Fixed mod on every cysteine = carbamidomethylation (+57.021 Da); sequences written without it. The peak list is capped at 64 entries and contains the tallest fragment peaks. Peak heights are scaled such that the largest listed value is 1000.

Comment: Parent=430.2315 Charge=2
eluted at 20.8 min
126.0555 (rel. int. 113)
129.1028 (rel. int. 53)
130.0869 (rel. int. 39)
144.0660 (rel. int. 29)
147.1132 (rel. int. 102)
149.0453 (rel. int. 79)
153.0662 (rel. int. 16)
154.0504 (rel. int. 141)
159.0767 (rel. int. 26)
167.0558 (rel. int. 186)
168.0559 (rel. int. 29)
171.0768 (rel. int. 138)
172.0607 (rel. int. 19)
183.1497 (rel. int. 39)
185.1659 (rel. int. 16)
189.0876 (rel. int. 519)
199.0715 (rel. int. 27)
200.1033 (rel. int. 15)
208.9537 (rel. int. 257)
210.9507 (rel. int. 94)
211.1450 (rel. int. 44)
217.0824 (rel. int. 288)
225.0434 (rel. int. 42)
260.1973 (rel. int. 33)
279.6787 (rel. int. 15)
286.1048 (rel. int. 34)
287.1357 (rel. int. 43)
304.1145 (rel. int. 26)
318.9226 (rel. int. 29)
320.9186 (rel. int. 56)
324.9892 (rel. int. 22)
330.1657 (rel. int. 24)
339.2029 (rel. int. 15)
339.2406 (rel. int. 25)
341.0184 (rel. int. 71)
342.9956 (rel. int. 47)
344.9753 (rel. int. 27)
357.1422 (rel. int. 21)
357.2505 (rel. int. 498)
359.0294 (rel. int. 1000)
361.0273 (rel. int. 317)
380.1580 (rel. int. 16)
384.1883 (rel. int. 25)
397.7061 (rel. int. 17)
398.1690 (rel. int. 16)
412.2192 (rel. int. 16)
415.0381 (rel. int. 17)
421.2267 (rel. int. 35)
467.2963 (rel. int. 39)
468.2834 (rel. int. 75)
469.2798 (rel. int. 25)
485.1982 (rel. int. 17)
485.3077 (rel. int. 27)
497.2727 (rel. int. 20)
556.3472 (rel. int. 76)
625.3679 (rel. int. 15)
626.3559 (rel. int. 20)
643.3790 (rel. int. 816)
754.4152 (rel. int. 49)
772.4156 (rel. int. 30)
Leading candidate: SESAQPLK
Conf.: firm
Other candidates: -
Share of listed intensity explained: 51%; Bonds covered: 7 of 7; Protein: Thioredoxin-related transmembrane protein 1 (TMX1, Q9H3N1); Organism: Homo sapiens; Observed mass: 858.448 Da
Fragment annotation:
- y1, 147.11
- y2, 260.20
- y3, 357.25
- y4, 485.31
- y5, 556.35
- y6, 643.38
- y7, 772.42
- b2, 217.08
- b3, 304.11
- y1-H2O, 129.10
- y1-NH3, 130.09
- y3-H2O, 339.24
- y4-H2O, 467.30
- y4-NH3, 468.28
- y6-H2O, 625.37
- y6-NH3, 626.36
- y7-H2O, 754.42
- b2-H2O, 199.07
- b3-H2O, 286.10
- b4-H2O, 357.14
- b5-H2O, 485.20
- a2, 189.09
- precursor-H2O²⁺, 421.23
- int. SA, 159.08
- int. PL-CO, 183.15
- int. AQ, 200.10
- int. PL, 211.15
- int. SAQ, 287.14
- int. QPL, 339.20
- int. SAQP, 384.19

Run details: The sample was prepared from Homo sapiens. The data were collected using HCD fragmentation.